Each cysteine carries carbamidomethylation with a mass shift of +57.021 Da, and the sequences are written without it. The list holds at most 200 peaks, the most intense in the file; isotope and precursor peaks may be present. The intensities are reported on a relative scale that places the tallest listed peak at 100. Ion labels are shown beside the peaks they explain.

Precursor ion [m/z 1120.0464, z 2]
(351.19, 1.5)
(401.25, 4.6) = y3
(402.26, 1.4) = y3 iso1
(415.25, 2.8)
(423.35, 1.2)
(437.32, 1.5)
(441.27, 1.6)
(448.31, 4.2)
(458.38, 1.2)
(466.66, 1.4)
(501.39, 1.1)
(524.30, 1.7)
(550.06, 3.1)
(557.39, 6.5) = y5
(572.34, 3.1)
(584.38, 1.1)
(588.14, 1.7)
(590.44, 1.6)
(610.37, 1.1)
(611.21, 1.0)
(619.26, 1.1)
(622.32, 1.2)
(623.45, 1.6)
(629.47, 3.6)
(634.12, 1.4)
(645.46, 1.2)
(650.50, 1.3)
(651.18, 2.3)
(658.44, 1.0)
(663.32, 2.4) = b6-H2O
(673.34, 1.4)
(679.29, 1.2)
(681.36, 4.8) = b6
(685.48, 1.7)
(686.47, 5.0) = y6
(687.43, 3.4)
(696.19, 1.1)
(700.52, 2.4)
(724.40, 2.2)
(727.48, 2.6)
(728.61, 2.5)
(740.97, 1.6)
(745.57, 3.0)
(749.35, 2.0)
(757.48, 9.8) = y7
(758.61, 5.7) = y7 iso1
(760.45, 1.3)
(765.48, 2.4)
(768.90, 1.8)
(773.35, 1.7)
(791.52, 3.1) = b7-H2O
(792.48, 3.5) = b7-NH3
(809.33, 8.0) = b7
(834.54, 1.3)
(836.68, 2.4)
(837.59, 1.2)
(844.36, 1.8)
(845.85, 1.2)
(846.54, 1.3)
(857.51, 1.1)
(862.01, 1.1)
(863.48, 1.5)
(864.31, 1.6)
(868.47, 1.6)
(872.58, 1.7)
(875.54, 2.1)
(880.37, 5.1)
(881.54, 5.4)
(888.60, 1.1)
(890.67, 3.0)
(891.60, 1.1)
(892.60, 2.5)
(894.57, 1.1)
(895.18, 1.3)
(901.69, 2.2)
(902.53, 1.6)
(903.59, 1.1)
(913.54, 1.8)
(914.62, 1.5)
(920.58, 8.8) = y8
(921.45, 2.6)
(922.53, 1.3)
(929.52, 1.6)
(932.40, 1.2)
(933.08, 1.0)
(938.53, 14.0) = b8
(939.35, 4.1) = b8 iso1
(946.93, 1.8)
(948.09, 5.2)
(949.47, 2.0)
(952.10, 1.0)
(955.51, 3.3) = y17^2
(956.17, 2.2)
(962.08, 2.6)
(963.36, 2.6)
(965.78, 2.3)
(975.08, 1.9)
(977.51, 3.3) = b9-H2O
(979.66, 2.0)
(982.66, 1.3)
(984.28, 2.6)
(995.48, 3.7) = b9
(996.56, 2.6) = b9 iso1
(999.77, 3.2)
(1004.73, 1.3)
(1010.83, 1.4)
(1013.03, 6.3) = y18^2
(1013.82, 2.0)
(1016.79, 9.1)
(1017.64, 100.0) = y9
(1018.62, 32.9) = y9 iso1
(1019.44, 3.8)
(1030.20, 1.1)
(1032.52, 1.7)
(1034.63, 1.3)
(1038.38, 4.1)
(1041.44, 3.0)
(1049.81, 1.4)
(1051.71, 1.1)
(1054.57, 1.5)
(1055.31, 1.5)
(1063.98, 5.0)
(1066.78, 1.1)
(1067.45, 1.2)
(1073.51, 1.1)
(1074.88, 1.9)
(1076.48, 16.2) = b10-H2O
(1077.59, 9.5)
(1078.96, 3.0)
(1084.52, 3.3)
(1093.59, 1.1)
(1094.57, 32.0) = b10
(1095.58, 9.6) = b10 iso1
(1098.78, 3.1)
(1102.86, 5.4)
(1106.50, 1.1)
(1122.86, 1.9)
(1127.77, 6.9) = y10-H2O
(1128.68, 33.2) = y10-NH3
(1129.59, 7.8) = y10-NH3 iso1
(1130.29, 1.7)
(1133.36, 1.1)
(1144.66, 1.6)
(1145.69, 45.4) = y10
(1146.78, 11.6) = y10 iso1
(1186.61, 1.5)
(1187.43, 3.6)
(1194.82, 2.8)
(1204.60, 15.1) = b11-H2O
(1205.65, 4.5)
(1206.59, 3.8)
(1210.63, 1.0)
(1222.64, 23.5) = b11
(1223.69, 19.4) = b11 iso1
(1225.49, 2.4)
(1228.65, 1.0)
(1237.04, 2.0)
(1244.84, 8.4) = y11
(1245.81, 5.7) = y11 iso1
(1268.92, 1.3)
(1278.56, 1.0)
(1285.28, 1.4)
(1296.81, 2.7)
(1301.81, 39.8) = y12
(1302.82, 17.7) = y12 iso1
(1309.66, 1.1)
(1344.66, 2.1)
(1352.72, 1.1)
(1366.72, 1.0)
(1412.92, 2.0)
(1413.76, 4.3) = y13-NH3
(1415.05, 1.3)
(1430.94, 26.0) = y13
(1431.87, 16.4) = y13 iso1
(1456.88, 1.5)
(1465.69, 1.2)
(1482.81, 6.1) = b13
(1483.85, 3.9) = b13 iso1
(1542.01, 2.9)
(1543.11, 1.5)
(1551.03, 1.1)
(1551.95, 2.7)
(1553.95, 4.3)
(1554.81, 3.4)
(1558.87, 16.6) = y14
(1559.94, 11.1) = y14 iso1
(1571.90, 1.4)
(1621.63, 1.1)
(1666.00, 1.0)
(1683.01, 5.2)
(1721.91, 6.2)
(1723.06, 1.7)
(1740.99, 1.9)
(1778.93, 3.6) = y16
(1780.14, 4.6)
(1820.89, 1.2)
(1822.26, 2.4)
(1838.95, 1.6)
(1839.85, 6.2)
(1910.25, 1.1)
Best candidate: LTDMGYQEGVQPYAEGVFVK[Label:13C(6)15N(2)] - very strong, 99%
Monoisotopic mass: 2238.0758 Da
Error: +1.1 ppm
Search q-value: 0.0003
From protein: Carbamoyl phosphate synthase large chain (carB, A6QGA4)
Taxon: Staphylococcus aureus
Order not shown by the fragments: L1-T2, G5-Y6, G16-V17, F18-K20

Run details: The sample material stems from Staphylococcus aureus subsp. aureus str. Newman. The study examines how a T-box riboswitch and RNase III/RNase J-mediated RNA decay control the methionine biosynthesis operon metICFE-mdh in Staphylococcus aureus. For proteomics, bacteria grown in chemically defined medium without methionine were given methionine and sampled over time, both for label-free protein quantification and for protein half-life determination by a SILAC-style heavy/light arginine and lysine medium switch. The digesting enzyme was trypsin. Method used for fragmentation: CID. Expect fragment mass errors of up to 0.5 m/z.